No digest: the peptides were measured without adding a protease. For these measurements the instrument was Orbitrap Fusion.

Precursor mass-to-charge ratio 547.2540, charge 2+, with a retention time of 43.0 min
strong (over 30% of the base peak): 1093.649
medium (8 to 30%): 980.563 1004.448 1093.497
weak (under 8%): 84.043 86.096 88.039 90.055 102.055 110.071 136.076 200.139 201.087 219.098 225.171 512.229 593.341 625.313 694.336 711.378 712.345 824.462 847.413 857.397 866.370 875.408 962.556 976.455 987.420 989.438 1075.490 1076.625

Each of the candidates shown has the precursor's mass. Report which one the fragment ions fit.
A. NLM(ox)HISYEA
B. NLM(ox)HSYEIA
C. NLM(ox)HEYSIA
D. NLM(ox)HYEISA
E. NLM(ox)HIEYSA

A

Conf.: 99%
Identified fragments:
1093.497: precursor
1004.448: b8
875.408: b7
201.087: y2-H2O
136.076: Imm-Y
712.345: b6
857.397: b7-H2O
976.455: a8
625.313: b5
102.055: Imm-E
694.336: b6-H2O
90.055: y1
987.420: b8-NH3
512.229: b4
86.096: Imm-L/I
200.139: a2
866.370: y7
110.071: Imm-H
219.098: y2
847.413: a7